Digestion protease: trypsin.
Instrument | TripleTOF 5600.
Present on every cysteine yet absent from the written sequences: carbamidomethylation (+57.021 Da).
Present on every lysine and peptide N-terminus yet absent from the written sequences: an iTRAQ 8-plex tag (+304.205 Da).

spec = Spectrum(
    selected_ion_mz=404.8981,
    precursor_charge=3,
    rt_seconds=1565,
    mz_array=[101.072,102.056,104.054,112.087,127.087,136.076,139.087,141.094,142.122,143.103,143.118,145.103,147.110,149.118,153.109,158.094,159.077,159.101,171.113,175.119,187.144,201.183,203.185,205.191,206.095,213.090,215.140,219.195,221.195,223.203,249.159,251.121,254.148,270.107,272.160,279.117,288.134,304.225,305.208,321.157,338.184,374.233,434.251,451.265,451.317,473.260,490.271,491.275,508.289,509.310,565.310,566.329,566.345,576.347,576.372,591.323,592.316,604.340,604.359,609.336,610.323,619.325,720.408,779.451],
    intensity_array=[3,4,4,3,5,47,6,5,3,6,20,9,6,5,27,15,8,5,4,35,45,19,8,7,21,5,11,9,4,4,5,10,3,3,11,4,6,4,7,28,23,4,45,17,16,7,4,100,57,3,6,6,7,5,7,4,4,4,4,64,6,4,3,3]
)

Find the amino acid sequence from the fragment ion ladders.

The precursor appears at m/z 404.8981 with charge 3+; its neutral mass is 1211.672 Da.

y series (read from the C-terminus; start 19.018, water plus a proton):
y1 175.119: +156.101 = R
y2 338.184: +163.065 = Y
y3 451.265: +113.081 = L/I
y4 508.289: +57.024 = G
y5 609.336: +101.047 = T
y7 779.451: +170.115 = possibly A + V, or G + L/I
Spacing between the final y ion and MH+: 433.23 = E with the terminal +304.21

b-ion series, N-terminus onward, starting at 1.007 (a proton):
b1 434.251: +433.244 = E with the terminal +304.21
b2 491.275: +57.024 = G
b3 604.359: +113.084 = L/I

The peptide comes out as EGITGLYR, calculated mass 1211.682 Da. The ladders do not distinguish L from I.

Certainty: 99%
Identified fragments: 491.28 -> b2+, 609.34 -> y5+, 508.29 -> y4+, 136.08 -> Imm-Y, 187.14 -> int IT-CO, 434.25 -> b1+, 175.12 -> y1+, 321.16 -> y2-NH3+, 338.18 -> y2+, 143.12 -> int GI-CO, 451.27 -> y3+, 158.09 -> y1-NH3+, 215.14 -> int IT, 272.16 -> int GIT, 159.08 -> int TG, 473.26 -> b2-H2O+, 576.37 -> a3+, 604.36 -> b3+, 102.06 -> Imm-E, 171.11 -> int GI, 591.32 -> y5-H2O+, 592.32 -> y5-NH3+, 112.09 -> Imm-R-NH3, 254.15 -> int GIT-H2O, 779.45 -> y7+